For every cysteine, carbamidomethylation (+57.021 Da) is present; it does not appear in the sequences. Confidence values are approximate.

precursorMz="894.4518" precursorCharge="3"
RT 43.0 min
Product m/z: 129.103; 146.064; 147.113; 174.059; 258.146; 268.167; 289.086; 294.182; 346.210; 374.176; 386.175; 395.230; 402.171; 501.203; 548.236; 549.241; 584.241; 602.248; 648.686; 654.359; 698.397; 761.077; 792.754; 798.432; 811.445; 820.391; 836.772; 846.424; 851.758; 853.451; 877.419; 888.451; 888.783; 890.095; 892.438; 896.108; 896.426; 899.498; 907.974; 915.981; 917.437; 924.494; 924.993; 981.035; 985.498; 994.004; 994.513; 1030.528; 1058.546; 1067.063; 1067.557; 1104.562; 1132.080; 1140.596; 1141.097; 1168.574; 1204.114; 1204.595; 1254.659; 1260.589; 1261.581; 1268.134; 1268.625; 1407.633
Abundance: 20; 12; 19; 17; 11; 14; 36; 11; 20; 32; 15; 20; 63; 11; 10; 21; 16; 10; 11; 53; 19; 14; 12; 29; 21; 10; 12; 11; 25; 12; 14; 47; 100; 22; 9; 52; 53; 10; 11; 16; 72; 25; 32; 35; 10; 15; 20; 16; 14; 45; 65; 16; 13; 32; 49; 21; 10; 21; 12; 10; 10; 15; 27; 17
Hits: {"[+42.0106]-MDLFGDLPEPERSPRPAAGKEAQK": 0.90}
Molecular formula: C116H185N33O38S | Monoisotopic mass: 2680.3279 Da | Error: +2.1 ppm | Cleavages seen: 11 of 23 | Protein: Integrin-linked kinase-associated serine/threonine phosphatase 2C (ILKAP, Q9H0C8) | Residues the ladder does not order: G5-D6, P8-E9, P10-E11, R12-R15, P16-E21, A22-Q23
Peak identities:
| m/z | ion |
|---|---|
| 129.103 | y1-18 |
| 146.064 | a1 |
| 147.113 | y1 |
| 174.059 | b1 |
| 258.146 | y2-17 |
| 289.086 | b2 |
| 346.210 | y3 |
| 374.176 | a3 |
| 402.171 | b3 |
| 549.241 | b4 |
| 698.397 | y13^2 |
| 798.432 | y22^3 |
| 811.445 | y15^2 |
| 836.772 | y23^3 |
| 888.451 | precursor-18^3 |
| 888.783 | precursor-17^3 |
| 899.498 | y9 |
| 915.981 | y17-17^2 |
| 924.494 | y17^2 |
| 924.993 | y17^2 13C |
| 981.035 | y18^2 |
| 1058.546 | y20-17^2 |
| 1067.063 | y20^2 |
| 1067.557 | y20^2 13C |
| 1132.080 | y21-17^2 |
| 1140.596 | y21^2 |
| 1141.097 | y21^2 13C |
| 1168.574 | b21^2 |
| 1254.659 | y23^2 |
| 1268.134 | b23^2 |
| 1268.625 | b23^2 13C |

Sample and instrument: The sample originates from Homo sapiens. Proteolytic enzyme: trypsin. Fragmentation used: HCD.